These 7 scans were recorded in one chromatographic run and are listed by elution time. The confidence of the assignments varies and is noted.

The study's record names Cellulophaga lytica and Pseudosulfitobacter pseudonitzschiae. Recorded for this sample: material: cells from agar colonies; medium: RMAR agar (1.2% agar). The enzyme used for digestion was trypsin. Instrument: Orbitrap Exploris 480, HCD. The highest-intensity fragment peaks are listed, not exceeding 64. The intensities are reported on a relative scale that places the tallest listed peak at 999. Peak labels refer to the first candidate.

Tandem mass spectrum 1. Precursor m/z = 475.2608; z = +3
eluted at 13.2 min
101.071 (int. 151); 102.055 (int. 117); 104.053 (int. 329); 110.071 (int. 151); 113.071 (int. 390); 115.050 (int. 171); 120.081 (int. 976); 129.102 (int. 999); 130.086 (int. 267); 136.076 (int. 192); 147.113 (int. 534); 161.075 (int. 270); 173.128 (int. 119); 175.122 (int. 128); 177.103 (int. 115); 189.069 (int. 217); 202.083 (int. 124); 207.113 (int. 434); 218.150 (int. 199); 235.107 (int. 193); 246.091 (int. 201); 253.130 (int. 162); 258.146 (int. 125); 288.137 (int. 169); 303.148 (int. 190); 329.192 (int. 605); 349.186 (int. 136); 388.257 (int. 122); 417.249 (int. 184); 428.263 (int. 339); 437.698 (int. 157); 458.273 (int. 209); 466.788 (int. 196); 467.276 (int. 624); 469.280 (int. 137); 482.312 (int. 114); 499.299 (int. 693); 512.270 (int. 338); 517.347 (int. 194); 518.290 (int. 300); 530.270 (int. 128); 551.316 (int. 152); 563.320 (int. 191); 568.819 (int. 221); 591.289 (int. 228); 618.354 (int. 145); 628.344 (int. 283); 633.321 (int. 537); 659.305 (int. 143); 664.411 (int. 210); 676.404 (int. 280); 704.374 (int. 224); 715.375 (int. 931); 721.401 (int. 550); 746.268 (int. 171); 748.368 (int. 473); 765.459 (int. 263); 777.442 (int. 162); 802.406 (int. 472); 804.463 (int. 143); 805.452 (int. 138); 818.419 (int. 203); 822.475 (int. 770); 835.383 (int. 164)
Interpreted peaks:
147.113,y1 +K
517.347,y4 +TIR
664.411,y5 +F
765.459,y6 +T
530.270,b6
659.305,b7 +E
129.102,y1-H2O
130.086,y1-NH3
102.055,imm(E)
120.081,imm(F)
Possible peptides:
1. RGSGATETFTIRK: 90%
Modified residues: none | Theoretical neutral mass: 1422.7579 Da | Bond coverage: 5 of 12 | Order taken from the database: R1-T6, T10-R12
Apparently also in the isolation window: KGTLYLQK [z=2] - y3 388.257, y4 551.316, b5 563.320, b6 676.404, b7 804.463, y7 822.475

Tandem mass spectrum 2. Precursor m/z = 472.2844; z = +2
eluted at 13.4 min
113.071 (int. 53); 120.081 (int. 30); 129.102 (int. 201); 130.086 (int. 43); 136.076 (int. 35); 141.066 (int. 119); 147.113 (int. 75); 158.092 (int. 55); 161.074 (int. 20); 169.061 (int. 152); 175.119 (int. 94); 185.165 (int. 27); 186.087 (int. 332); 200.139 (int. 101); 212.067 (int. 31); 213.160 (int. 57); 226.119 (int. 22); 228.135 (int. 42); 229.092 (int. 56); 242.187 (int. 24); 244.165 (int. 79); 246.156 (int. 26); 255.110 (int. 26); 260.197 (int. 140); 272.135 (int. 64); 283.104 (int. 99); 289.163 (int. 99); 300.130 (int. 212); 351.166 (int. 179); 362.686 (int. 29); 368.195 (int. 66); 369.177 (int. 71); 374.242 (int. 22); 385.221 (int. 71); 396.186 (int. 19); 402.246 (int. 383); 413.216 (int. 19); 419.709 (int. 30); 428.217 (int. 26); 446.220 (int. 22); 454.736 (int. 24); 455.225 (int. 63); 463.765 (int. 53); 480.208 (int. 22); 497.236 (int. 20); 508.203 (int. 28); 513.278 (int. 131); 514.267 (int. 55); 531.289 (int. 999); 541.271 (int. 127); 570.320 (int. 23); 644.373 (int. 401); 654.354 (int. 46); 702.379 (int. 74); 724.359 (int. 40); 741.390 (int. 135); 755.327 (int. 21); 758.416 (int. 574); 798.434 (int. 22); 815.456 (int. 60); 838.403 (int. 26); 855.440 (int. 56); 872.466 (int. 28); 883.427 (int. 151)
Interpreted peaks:
147.113,y1 +K
374.242,y3 +LN
702.379,y6 +NVD
815.456,y7 +I
242.187,b2 +KI
570.320,b5 +NVD
129.102,y1-H2O
130.086,y1-NH3
798.434,y7-NH3
463.765,p-NH3 2+
Possible peptides:
1. KINVDLNK: 65%
2. KGAVVDNIK: 25%
Apparently also in the isolation window: ANNIELNR [z=2] - y1 175.119, b2 186.087, y2 289.163, b3 300.130, y3 402.246, b4 413.216, y4 531.289, y5 644.373, y6 758.416

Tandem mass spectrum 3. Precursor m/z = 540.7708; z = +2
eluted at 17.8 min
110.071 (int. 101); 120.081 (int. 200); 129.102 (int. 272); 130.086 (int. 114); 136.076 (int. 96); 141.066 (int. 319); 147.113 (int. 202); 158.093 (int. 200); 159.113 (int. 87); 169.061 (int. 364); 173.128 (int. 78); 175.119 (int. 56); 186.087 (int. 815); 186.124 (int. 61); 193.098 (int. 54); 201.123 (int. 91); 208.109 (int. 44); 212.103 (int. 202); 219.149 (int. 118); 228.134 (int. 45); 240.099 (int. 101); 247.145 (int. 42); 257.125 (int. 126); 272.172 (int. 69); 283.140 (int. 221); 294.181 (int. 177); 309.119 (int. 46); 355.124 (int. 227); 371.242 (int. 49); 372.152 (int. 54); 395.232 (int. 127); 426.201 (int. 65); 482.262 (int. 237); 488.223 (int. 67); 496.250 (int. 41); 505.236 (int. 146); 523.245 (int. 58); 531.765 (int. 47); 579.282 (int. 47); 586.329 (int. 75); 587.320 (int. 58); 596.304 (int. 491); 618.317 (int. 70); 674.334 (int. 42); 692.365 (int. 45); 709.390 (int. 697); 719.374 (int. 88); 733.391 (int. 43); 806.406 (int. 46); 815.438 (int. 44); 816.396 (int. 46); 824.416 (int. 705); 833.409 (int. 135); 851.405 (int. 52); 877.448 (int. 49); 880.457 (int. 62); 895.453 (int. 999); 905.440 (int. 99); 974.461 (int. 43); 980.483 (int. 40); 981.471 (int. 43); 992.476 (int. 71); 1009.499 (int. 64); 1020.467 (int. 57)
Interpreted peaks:
175.119,y1 +R
272.172,y2 +P
371.242,y3 +V
587.320,y5 +TD
815.438,y7 +DI
158.093,y1-NH3
531.765,p-H2O 2+
Possible peptides:
1. (pyro)-QPGDITDVPR: 90%
Modified residues: cyclisation to pyroglutamate on the N-terminus | Theoretical neutral mass: 1079.5247 Da | Bond coverage: 5 of 9 | Order taken from the database: Q1-G3, D4-I5, T6-D7

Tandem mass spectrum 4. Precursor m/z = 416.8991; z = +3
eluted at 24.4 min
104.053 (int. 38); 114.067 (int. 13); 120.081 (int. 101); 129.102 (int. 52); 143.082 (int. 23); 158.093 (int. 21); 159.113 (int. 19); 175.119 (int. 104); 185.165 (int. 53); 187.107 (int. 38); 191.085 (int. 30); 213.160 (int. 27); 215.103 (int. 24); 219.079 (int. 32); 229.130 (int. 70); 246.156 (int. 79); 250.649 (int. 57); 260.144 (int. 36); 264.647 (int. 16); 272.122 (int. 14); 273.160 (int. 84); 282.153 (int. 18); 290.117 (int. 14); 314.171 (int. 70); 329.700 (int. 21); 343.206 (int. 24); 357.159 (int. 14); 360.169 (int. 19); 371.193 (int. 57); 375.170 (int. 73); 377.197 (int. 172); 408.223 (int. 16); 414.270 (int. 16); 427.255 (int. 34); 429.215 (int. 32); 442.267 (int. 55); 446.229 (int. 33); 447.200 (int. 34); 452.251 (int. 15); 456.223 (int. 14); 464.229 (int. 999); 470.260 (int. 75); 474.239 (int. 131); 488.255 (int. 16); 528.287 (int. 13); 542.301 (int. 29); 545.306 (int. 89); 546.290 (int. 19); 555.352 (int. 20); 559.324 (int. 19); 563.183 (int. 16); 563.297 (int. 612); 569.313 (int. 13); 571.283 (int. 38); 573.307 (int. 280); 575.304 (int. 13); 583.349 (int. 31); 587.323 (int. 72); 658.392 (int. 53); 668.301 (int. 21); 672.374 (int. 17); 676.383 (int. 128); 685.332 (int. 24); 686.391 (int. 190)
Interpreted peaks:
175.119,y1 +R
246.156,y2 +A
377.197,y3 +M
464.229,y4 +S
563.297,y5 +V
282.153,y5 2+
676.383,y6 +I
559.324,y10 2+
260.144,b2 +MK
375.170,b3 +D
474.239,b4 +V
573.307,b5 +V
686.391,b6 +I
158.093,y1-NH3
229.130,y2-NH3
360.169,y3-NH3
447.200,y4-NH3
357.159,b3-H2O
456.223,b4-H2O
658.392,a6
159.113,int(VS-CO)
185.165,int(VI-CO)
187.107,int(VS)
191.085,int(SM-CO)
213.160,int(VI)
215.103,int(DV)
219.079,int(SM)
290.117,int(SMA)
314.171,int(DVV)
427.255,int(DVVI)
442.267,int(KDVV)
104.053,imm(M)
Possible peptides:
1. MKDVVIVSMAR: 99%
Modified residues: none | Theoretical neutral mass: 1247.6730 Da | Bond coverage: 10 of 10 | Order taken from the database: none

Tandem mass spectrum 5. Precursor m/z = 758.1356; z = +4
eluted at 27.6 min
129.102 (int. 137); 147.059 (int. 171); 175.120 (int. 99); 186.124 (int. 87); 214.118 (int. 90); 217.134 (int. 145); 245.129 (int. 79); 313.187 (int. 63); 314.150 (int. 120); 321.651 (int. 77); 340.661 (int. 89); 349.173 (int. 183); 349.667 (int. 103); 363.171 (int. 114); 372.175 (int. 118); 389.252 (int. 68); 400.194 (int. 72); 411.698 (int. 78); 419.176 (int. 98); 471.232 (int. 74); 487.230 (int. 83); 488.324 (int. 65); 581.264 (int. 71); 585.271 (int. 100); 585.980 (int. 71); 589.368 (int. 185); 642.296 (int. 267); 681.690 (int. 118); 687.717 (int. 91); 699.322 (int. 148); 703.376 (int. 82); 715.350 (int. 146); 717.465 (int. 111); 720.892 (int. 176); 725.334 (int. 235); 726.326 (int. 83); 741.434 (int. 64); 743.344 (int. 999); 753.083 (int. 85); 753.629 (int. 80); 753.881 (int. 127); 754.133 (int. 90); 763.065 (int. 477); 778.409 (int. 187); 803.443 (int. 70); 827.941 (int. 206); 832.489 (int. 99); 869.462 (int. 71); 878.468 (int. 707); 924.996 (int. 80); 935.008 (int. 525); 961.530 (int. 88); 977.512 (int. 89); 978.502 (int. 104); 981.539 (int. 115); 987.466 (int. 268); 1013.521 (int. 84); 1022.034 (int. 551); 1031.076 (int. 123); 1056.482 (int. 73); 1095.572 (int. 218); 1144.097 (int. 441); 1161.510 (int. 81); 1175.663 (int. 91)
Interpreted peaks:
175.120,y1 +R
389.252,y3 +TI
488.324,y4 +V
589.368,y5 +T
717.465,y6 +K
832.489,y7 +D
961.530,y8 +E
1175.663,y10 +TL
720.892,y12 2+ +HQ
778.409,y13 2+ +D
827.941,y14 2+ +V
878.468,y15 2+ +T
585.980,y15 3+
935.008,y16 2+ +I
1022.034,y17 2+ +C[+71.0371]
681.690,y17 3+
1095.572,y18 2+ +F
1144.097,y19 2+ +P
763.065,y19 3+
400.194,b3 +RQD
471.232,b4 +A
585.271,b5 +N
642.296,b6 +G
321.651,b6 2+
743.344,b7 +T
372.175,b7 2+
987.466,b9 +PF
1161.510,b10 +C[+71.0371]
581.264,b10 2+
186.124,y3-H2O 2+
869.462,y15-H2O 2+
1013.521,y17-NH3 2+
725.334,b7-H2O
726.326,b7-NH3
363.171,b7-H2O 2+
411.698,b8-H2O 2+
715.350,a7
753.629,p-H2O 4+
753.881,p-NH3 4+
217.134,int(PF-CO)
245.129,int(PF)
419.176,int(PFC[+71.0371])
754.133,p-NH3 4+ M+1
Possible peptides:
1. RQDANGTPFC[+71.0371]ITVDHQTLEDKTVTIR: 90%

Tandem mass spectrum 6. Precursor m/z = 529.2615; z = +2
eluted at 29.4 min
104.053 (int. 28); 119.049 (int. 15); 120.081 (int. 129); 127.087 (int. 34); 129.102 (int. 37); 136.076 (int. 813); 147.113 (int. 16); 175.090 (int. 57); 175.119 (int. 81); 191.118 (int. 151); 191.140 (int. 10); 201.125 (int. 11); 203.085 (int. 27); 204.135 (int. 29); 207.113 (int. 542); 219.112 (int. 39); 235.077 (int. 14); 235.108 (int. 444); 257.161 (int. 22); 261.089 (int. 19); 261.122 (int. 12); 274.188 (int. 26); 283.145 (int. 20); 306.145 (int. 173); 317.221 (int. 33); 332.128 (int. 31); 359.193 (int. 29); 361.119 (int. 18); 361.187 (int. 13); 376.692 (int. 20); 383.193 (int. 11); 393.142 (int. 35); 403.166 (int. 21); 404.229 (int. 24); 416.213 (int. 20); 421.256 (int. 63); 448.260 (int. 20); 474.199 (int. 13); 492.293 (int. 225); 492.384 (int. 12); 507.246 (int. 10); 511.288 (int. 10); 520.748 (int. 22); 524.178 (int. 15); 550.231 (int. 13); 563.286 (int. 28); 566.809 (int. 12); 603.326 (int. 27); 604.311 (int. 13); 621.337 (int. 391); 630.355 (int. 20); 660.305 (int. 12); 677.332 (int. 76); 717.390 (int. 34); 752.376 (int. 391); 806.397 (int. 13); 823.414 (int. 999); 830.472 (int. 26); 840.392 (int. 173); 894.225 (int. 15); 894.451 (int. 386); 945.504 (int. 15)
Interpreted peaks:
175.119,y1 +R
274.188,y2 +V
421.256,y3 +F
492.293,y4 +A
621.337,y5 +E
752.376,y6 +M
376.692,y6 2+
823.414,y7 +A
894.451,y8 +A
235.108,b2 +YA
306.145,b3 +A
257.161,y2-NH3
404.229,y3-NH3
603.326,y5-H2O
604.311,y5-NH3
207.113,a2
520.748,p-NH3 2+
175.090,int(AM-CO)
191.118,int(AF-CO)
203.085,int(AM)
219.112,int(AF)
261.089,int(ME)
332.128,int(AME)
403.166,int(AAME)
104.053,imm(M)
120.081,imm(F)
136.076,imm(Y)
Possible peptides:
1. YAAMEAFVR: 99%
Modified residues: none | Theoretical neutral mass: 1056.5063 Da | Bond coverage: 8 of 8 | Order taken from the database: none
Apparently also in the isolation window: IDLSGIDVAR [z=2] - y6 630.355, y7 717.390, y8 830.472, y9 945.504

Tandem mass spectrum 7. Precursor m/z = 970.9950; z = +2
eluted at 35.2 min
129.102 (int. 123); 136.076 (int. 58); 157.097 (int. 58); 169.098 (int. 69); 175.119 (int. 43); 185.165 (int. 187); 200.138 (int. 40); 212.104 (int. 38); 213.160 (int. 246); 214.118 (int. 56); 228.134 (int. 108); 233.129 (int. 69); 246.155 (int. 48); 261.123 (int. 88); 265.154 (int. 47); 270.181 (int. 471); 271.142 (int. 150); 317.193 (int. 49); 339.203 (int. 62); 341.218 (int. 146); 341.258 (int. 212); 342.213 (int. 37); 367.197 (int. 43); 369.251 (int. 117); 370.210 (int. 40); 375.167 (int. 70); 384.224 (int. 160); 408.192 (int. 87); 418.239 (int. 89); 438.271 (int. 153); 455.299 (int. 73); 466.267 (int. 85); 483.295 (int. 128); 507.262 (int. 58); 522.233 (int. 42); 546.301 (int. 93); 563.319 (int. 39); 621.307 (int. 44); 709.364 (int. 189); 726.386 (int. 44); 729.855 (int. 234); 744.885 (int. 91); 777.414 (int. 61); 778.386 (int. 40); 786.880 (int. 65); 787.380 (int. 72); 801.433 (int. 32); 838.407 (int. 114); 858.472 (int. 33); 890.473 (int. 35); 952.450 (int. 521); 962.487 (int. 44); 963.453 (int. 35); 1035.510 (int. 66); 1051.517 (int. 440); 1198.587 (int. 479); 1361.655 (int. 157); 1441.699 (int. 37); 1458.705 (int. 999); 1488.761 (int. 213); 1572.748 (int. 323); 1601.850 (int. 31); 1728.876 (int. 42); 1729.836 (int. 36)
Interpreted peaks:
175.119,y1 +R
246.155,y2 +A
317.193,y3 +A
418.239,y4 +T
546.301,y5 +Q
709.364,y6 +Y
838.407,y7 +E
952.450,y8 +N
1051.517,y9 +V
1198.587,y10 +F
1361.655,y11 +Y
1458.705,y12 +P
729.855,y12 2+
1572.748,y13 +N
786.880,y13 2+
213.160,b2 +VL
270.181,b3 +G
369.251,b4 +V
483.295,b5 +N
890.473,b8 +PYF
466.267,b5-NH3
563.319,b6-NH3
726.386,b7-NH3
185.165,a2
455.299,a5
962.487,p-NH3 2+
129.102,int(GV-CO)
157.097,int(GV)
212.104,int(NP)
214.118,int(VN)
233.129,int(PY-CO)
261.123,int(PY)
271.142,int(GVN)
375.167,int(NPY)
384.224,int(LGVN)
408.192,int(PYF)
507.262,int(PYFV)
522.233,int(NPYF)
621.307,int(PYFVN)
136.076,imm(Y)
787.380,y13 2+ M+1
Possible peptides:
1. VLGVNPYFVNEYQTAAR: 99%
Modified residues: none | Theoretical neutral mass: 1939.9792 Da | Bond coverage: 15 of 16 | Order taken from the database: V1-L2